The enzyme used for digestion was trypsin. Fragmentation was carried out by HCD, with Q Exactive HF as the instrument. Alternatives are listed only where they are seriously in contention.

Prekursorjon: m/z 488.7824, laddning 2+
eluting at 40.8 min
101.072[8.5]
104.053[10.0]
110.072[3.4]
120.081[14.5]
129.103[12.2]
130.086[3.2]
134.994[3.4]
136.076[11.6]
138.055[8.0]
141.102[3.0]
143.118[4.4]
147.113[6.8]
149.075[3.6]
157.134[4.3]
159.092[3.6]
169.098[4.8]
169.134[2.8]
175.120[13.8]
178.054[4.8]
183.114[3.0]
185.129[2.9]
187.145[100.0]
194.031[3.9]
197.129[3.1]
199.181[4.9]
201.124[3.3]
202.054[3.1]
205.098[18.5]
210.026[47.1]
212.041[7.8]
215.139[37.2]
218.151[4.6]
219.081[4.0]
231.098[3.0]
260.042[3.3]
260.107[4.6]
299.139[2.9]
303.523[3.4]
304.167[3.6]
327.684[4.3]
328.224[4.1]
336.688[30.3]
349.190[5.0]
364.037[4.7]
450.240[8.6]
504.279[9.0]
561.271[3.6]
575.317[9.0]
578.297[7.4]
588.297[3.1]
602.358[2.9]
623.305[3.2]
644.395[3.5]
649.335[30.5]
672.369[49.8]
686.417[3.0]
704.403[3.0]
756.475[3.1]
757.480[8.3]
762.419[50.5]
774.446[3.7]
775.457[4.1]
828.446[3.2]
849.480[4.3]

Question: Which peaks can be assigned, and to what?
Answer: 101.072 immonium Q; 104.053 immonium M; 129.103 y1-H2O; 130.086 y1-NH3; 147.113 y1; 157.134 int LA-CO; 185.129 int LA; 187.145 a2; 197.129 b2-H2O; 201.124 y2-NH3; 215.139 b2; 218.151 y2; 328.224 b3; 349.190 y3; 450.240 y4; 561.271 y5-NH3; 578.297 y5; 649.335 y6; 762.419 y7

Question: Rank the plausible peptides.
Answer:
#1 TLLAQTMAK - 99%

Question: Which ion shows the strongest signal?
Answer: m/z 187.145, ion a2, the first 2 residues (TL), charge 1+, minus CO.

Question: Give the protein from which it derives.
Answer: ATP-dependent Clp protease ATP-binding subunit ClpX (clpX, A0A3D9KMQ1, Cohnella phaseoli), residues 123 to 131 (shared; other genes: 1).

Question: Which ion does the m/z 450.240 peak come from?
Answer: Identity of m/z 450.240: y4 - the last 4 residues (TMAK), charge 1+.